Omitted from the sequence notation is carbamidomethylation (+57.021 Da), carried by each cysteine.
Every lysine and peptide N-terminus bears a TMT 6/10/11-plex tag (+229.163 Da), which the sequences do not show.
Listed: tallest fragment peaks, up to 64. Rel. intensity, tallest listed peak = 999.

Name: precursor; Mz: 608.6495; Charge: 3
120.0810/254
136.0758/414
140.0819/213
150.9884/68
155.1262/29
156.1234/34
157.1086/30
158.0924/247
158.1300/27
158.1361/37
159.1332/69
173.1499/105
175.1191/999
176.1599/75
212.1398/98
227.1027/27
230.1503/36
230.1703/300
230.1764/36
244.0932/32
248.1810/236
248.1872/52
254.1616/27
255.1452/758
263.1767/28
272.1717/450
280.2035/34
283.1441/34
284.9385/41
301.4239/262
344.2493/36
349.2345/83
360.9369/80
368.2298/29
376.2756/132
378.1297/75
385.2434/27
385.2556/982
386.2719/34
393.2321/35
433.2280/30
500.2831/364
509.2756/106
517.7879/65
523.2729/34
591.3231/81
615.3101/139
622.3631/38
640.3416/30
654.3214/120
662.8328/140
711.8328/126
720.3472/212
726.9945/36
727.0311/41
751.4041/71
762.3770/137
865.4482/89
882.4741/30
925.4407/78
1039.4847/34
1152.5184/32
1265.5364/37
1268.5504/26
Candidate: RRNENYFDDIPR (confidence 99%)
Modifications: only the fixed ones | Monoisotopic mass: 1822.9277 Da | Error: -0.6 ppm | Backbone bonds with an ion: 9 of 11 | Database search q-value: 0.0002 | From protein: Ankyrin repeat and sterile alpha motif domain-containing protein 1B (Anks1b, Q8BIZ1) | Measured neutral mass: 1822.927 Da
What each peak is:
- 120.0810: Imm-F
- 136.0758: Imm-Y
- 157.1086: y1-H2O
- 158.0924: y1-NH3
- 175.1191: y1
- 230.1703: tag ion
- 244.0932: internal NE
- 254.1616: y2-H2O
- 255.1452: y2-NH3
- 263.1767: b2-NH3(2+)
- 272.1717: y2
- 368.2298: y3-NH3
- 378.1297: internal FDD
- 385.2556: y3
- 386.2719: b1
- 393.2321: b4(2+)
- 500.2831: y4
- 523.2729: b6-NH3(2+)
- 615.3101: y5
- 654.3214: b8-NH3(2+)
- 662.8328: b8(2+)
- 711.8328: b9-NH3(2+)
- 720.3472: b9(2+)
- 762.3770: y6
- 882.4741: b5-NH3
- 925.4407: y7
- 1039.4847: y8
- 1265.5364: y10-NH3

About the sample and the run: Sample source (organism): Mus musculus. Conditions of this sample: run type: fraction series; material: hippocampus; time: 12 months of age; extract: RIPA-insoluble fraction (8 M urea, 2% SDS); tmt mix: wild type and N40K transgenic; fraction: 28. Enzyme used for proteolysis: trypsin. Acquisition: HCD on Q Exactive HF.